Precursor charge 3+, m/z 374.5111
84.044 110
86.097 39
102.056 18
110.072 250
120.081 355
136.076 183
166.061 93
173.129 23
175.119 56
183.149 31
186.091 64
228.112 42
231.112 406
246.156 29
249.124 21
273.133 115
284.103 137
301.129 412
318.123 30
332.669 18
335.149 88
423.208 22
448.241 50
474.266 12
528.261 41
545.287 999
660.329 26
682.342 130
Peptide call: EFYHPIC(cam)R - very high, 99%
PTMs: carbamidomethylation on C7
Monoisotopic mass: 1120.5124 Da
Intensity explained: 75%
Bonds covered: 5 of 7
Protein's organism: Sordaria macrospora
Precursor neutral mass: 1120.511 Da
Interpreted peaks: 175.119 is y1, 335.149 is y2, 545.287 is y4, 682.342 is y5, 423.208 is y6^2, 318.123 is y2-NH3, 528.261 is y4-NH3, 102.056 is a1, 249.124 is a2, 273.133 is internal YH-CO, 301.129 is internal YH, 84.044 is imm(E-H2O), 86.097 is imm(L/I), 110.072 is imm(H), 120.081 is imm(F), 136.076 is imm(Y)

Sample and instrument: Material from Sordaria macrospora was analysed. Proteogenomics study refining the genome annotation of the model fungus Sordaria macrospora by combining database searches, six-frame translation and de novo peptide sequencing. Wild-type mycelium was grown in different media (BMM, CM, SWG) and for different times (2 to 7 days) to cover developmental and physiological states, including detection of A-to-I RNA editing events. Conditions of this sample: strain: R19027 (wild type); genotype: wild type; genome: PRJNA391581; material: mycelium; time: 7 days; medium: BMM liquid medium; method: trypsin digestion, pH 8. The proteins underwent trypsin digestion.